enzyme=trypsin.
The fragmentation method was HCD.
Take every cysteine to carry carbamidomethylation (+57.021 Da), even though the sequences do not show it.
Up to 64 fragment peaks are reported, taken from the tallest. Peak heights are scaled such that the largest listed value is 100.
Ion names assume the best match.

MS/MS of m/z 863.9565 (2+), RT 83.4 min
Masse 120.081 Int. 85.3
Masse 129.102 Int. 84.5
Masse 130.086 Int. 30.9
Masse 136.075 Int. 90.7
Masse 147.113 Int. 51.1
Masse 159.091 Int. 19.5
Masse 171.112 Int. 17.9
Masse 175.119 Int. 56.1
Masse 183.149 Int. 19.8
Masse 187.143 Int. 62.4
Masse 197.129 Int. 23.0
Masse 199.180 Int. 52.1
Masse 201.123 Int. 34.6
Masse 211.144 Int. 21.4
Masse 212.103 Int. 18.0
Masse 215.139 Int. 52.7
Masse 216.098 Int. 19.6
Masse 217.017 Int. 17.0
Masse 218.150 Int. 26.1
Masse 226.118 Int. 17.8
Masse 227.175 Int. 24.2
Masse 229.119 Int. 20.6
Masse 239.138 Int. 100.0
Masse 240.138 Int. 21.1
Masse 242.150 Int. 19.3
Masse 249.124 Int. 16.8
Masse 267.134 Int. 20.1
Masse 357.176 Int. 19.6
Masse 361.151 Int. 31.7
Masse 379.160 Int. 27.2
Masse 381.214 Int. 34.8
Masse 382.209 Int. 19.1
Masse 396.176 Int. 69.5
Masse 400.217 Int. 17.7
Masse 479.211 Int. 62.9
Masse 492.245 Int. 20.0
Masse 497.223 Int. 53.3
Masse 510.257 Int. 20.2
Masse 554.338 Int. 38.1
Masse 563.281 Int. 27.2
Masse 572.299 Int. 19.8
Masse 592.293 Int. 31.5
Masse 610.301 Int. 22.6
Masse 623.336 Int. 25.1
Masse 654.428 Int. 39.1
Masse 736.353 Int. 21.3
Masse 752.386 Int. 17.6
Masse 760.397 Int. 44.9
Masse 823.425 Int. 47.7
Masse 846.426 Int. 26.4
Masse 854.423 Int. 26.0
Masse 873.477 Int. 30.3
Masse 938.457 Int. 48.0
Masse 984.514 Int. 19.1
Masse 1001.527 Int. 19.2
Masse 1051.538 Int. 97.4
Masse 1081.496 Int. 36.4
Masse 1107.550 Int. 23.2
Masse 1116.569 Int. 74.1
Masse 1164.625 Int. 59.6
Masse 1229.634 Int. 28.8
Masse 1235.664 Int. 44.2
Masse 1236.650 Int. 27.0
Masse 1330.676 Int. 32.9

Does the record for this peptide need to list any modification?
Negative.

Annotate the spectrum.
ion	m/z
y1	147.113
y7	752.386
y8	823.425
y9	938.457
y10	1051.538
y11	1164.625
y12	1235.664
b3	379.160
b4	492.245
b5	563.281
y1-H2O	129.102
y1-NH3	130.086
b3-H2O	361.151
int. LDAG	357.176
int. SQLA	400.217
Imm-F	120.081
Imm-Y	136.075

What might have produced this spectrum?
YSQLAILDAGFNSISK [99%]

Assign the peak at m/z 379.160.
The peak at m/z 379.160 is the ion b3, which here means the first 3 residues (YSQ), charge 1+.

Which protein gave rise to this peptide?
Toll-like receptor 3 (Tlr3, Q99MB1), residues 75 to 90.